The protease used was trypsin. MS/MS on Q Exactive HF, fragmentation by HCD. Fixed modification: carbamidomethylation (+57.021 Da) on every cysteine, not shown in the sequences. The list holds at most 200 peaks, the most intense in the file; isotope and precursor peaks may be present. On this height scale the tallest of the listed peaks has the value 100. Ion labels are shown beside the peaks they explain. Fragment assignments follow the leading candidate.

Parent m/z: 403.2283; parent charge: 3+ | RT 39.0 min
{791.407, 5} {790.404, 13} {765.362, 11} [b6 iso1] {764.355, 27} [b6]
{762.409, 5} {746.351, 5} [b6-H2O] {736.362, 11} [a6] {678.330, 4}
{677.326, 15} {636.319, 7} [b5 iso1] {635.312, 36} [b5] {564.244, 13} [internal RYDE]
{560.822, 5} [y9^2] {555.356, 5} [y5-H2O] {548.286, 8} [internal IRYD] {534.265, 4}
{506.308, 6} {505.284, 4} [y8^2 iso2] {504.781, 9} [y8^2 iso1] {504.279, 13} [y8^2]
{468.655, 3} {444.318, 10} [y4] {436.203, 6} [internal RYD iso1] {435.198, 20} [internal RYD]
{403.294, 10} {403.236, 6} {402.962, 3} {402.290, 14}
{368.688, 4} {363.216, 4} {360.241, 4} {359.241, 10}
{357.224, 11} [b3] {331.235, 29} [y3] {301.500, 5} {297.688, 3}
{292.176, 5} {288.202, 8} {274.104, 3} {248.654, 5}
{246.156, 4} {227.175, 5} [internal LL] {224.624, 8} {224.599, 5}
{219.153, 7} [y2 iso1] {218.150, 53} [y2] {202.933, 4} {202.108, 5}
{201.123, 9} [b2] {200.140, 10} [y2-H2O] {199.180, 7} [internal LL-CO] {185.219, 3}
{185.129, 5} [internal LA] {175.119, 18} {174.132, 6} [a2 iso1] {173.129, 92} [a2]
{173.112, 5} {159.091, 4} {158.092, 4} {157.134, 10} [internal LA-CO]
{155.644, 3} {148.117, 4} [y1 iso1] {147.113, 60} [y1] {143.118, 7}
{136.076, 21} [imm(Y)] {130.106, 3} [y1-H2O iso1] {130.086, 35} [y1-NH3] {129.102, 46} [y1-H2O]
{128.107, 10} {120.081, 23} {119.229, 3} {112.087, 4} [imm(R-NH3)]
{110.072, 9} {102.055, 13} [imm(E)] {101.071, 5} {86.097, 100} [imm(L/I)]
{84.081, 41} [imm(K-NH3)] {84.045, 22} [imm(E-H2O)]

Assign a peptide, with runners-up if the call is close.
SIRYDELLAK [99%]